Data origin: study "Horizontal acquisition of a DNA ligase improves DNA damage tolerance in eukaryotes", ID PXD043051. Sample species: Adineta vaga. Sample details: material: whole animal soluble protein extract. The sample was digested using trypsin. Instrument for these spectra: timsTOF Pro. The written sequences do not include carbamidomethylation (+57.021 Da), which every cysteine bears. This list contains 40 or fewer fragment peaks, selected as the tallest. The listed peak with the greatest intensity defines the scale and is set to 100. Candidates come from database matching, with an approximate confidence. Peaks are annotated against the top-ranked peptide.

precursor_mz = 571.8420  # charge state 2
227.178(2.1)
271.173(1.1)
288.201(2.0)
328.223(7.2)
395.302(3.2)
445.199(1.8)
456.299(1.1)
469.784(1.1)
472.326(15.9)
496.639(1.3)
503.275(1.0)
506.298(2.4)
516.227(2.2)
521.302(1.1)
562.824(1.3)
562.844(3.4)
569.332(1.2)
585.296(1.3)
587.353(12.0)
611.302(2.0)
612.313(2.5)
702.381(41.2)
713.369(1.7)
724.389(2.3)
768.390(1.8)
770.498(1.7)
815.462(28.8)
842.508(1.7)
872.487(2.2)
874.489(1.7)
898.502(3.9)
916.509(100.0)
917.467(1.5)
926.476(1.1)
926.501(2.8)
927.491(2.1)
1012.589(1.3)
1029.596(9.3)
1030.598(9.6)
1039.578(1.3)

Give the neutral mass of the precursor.
Subtract 1.00728 from the m/z and multiply the result by 2: 1141.669 Da.

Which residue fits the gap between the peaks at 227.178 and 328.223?
The interval measures 101.045 and matches threonine (T), residue mass 101.048.

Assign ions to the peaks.
227.178 = b2 | 271.173 = y2-NH3 | 288.201 = y2 | 328.223 = b3 | 472.326 = y4 | 506.298 = y9-H2O²⁺ | 562.844 = prec-H2O²⁺ | 587.353 = y5 | 702.381 = y6 | 724.389 = b7-H2O | 815.462 = y7 | 898.502 = y8-H2O | 916.509 = y8 | 1029.596 = y9 | 1030.598 = y9 isotope

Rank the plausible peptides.
IITLDDALLR (very high)

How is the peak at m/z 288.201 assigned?
At m/z 288.201: y2, corresponding to the last 2 residues (LR), charge 1+.

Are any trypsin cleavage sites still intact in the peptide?
Missed cleavages: none.

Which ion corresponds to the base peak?
The signal at m/z 916.509 is annotated y8: the last 8 residues (TLDDALLR), charge 1+.